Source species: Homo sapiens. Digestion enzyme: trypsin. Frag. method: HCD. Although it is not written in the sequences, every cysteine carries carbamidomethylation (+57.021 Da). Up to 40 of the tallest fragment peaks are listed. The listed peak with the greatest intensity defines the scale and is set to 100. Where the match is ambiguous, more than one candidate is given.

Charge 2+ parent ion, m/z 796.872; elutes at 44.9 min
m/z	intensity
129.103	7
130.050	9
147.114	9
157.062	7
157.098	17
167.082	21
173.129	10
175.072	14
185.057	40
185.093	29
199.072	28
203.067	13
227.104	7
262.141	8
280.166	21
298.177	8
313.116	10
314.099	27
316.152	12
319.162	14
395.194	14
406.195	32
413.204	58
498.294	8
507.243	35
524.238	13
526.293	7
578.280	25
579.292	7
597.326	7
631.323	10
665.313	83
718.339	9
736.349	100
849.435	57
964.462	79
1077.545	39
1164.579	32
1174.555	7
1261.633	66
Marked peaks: y1 at 147.114, y2 at 262.141, y3 at 319.162, y4 at 406.195, y5 at 507.243, y6 at 578.280, y7 at 665.313, y8 at 736.349, y9 at 849.435, y10 at 964.462, y11 at 1077.545, y12 at 1164.579, y13 at 1261.633, y13++ at 631.323, b2 at 203.067, y1-H2O at 129.103, y8-H2O at 718.339, b2-H2O at 185.057, b3-H2O at 314.099, a2 at 175.072, int(PS-CO) at 157.098, int(PS-H2O) at 167.082, int(PS) at 185.093, int(Q(+0.98)P) at 227.104, int(PSL-H2O) at 280.166, int(PSL) at 298.177, int(SLD) at 316.152, int(PSLD) at 413.204, int(PSLDL) at 526.293, int(PSLDLA) at 597.326
Rank 1: DSQ(+0.98)PSLDLASATSGDK
Reliability: 0.90
Not ruled out: DSQPSLDLASATSGDK as its M+1 isotope (0.05)
Either deamidation, or the instrument picked a heavier isotope.
PTMs: deamidation on Q3
Chemical formula: C64H105N17O30
Matched intensity: 89%
Bonds covered: 14 of 15
Taxon: Homo sapiens
Neutral mass: 1591.729 Da
Order taken from the database: D1-S2